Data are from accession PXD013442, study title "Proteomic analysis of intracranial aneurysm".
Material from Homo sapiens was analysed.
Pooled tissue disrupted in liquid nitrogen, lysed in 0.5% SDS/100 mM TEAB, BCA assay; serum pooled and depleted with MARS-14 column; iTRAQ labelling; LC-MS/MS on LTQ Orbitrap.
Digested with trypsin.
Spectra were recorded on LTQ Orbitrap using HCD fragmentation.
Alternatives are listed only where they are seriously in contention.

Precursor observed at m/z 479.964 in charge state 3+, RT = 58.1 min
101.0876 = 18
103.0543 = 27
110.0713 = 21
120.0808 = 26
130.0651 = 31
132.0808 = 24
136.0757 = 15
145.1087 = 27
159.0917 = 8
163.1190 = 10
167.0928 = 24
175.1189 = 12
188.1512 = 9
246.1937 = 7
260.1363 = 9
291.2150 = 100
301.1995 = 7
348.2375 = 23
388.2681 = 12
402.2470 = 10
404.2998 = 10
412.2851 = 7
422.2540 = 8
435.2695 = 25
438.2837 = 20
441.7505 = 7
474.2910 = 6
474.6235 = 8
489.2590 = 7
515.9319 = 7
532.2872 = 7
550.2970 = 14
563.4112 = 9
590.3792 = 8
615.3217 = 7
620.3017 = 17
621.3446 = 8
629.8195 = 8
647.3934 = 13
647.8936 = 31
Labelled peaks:
291.2150 y1 +K(itraq4)
563.4112 y2 +K(itraq4)
412.2851 y4^2 +FL
260.1363 b1 +(itraq4)-D
615.3217 b4 +LQN
474.2910 p-NH3^3
120.0808 Imm-F
145.1087 whole tag
474.6235 p-NH3^3 isotope
Best hit: (itraq4)-DLQNFLK(itraq4)K(itraq4) (99%)
Modified residues: an iTRAQ 4-plex tag on the N-terminus, an iTRAQ 4-plex tag on K7 and an iTRAQ 4-plex tag on K8; Chemical formula: C58[13C]9H112N15[15N]3O16; Calculated monoisotopic mass: 1436.8717 Da; Intensity explained: 31%; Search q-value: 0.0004; From protein: Protein S100-A9 (S100A9, P06702); Residues the ladder does not order: L2-N4, F5-L6